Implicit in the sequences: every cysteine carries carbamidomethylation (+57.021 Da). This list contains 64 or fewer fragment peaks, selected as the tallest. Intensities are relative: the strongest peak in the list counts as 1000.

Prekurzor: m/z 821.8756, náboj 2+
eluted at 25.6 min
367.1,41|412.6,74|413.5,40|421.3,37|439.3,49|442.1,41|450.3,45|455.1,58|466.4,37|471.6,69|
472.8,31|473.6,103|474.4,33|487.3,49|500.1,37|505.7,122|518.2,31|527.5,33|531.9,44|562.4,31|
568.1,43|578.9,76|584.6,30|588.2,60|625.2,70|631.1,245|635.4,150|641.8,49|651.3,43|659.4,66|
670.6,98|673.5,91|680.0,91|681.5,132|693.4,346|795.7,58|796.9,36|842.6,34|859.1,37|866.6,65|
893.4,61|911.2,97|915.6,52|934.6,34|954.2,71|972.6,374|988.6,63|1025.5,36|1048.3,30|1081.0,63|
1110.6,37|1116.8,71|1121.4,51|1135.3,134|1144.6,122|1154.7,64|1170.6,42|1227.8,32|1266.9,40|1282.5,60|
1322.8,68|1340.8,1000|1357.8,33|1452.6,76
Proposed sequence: not identified
Measured neutral mass: 1641.737 Da

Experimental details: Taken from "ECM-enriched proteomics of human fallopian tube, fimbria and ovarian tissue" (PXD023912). Sample species: Homo sapiens. Sample conditions: material: fimbria; clinical group: healthy; extract: ECM-enriched fraction. The protease here was trypsin. Source instrument: Q Exactive. Fragments were measured at unit resolution, so match them within 0.5 m/z.